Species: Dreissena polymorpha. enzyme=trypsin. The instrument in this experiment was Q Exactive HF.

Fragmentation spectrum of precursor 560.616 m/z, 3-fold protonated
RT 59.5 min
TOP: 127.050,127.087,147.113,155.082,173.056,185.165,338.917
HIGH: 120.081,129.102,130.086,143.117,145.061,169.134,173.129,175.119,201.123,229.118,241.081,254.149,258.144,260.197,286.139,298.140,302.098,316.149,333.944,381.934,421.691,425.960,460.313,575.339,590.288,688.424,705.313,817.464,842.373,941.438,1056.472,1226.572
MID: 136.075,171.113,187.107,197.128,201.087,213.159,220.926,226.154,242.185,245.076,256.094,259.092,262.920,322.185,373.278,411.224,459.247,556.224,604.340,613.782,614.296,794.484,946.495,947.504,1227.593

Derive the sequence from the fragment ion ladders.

The precursor ion at m/z 560.616 carries charge 3+, so its neutral mass is 1678.826 Da.

Take water plus a proton (19.018) as the start and read the y series from the C-terminus:
y1 175.119: +156.101 = R
y2 322.185: +147.066 = F
y3 459.247: +137.062 = H
y4 590.288: +131.041 = M
y5 705.313: +115.025 = D
y6 842.373: +137.060 = H
y7 941.438: +99.065 = V
y8 1056.472: +115.034 = D
y10 1226.572: +170.100 = a gap that may be A + V, or G + L/I (this step gives no order)
Remaining mass between the last y ion and MH+: 453.26 = a gap (residues unknown)

Take a proton (1.007) as the start and read the b series from the N-terminus:
b2 155.082: +154.075 = a gap that may be G + P (this step gives no order)
b3 254.149: +99.067 = V

The complement of y 1226.572 lies 200.12 from b 254.149: a gap that may be L/I + S, or T + V (this step gives no order)

Together the steps give [154.075]V[200.12][170.100]DVHDMHFR, with each open stretch written as its mass.

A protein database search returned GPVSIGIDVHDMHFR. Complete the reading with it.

The gap of 154.075 is GP, calculated 154.074.
The gap of 200.12 is SI, calculated 200.116.
The gap of 170.100 is GI, calculated 170.106.
Calculated mass 1678.825 Da; observed 1678.826 Da.

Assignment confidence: 0.99
Identified fragments: 120.081 immonium F, 127.087 a2, 155.082 b2, 175.119 y1, 226.154 a3, 254.149 b3, 258.144 int. SIG, 286.139 int. GID, 322.185 y2, 421.691 y6^2, 459.247 y3, 590.288 y4, 613.782 y10^2, 705.313 y5, 842.373 y6, 941.438 y7, 1056.472 y8, 1226.572 y10